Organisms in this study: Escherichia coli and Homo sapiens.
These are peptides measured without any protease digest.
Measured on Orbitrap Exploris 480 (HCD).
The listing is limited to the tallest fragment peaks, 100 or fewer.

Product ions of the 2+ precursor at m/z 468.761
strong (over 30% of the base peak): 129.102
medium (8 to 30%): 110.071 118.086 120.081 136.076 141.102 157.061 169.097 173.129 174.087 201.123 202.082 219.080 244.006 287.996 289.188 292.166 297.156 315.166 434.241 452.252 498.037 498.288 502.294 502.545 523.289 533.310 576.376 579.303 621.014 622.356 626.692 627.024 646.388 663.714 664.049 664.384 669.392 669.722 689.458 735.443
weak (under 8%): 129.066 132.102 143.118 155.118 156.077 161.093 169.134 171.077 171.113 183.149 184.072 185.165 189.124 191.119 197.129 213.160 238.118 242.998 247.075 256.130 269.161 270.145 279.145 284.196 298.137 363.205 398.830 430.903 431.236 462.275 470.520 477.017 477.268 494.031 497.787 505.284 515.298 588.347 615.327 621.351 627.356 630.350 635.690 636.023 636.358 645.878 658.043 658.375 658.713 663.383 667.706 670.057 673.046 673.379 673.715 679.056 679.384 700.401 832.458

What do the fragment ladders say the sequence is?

Converting the precursor at m/z 468.761 (2+) to neutral mass gives 935.507 Da.

For the y series, read from the C-terminus and start from water plus a proton (19.018):
y2 161.093: +142.075 = tentatively A + A
y3 289.188: +128.095 = K
y4 452.252: +163.064 = Y
y5 523.289: +71.037 = A
y6 622.356: +99.067 = V
y7 735.443: +113.087 = L/I
Interval from the last y ion to the full peptide (MH+): 201.07 = perhaps N + S (order unknown)

b series read N-terminus first; origin at a proton (1.007):
b2 202.082: +201.075 = perhaps N + S (order unknown)
b3 315.166: +113.084 = L/I

The steps fix <201.075>LVAYK<142.075>, where a mass stands for residues that they leave open. Any L could be I.

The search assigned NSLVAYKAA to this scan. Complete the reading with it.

201.075 = NS (calculated 201.075)
142.075 = AA (calculated 142.074)
Whole peptide: calculated 935.508 Da, measured 935.507.

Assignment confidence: 0.99
Ions assigned:
m/z 136.08: Imm-Y
m/z 161.09: y2
m/z 174.09: a2
m/z 184.07: b2-H2O
m/z 202.08: b2
m/z 284.20: internal-LVA
m/z 289.19: y3
m/z 297.16: b3-H2O
m/z 298.14: b3-NH3
m/z 315.17: b3
m/z 363.21: internal-AYK
m/z 434.24: y4-H2O
m/z 452.25: y4
m/z 462.28: internal-VAYK
m/z 523.29: y5
m/z 622.36: y6
m/z 735.44: y7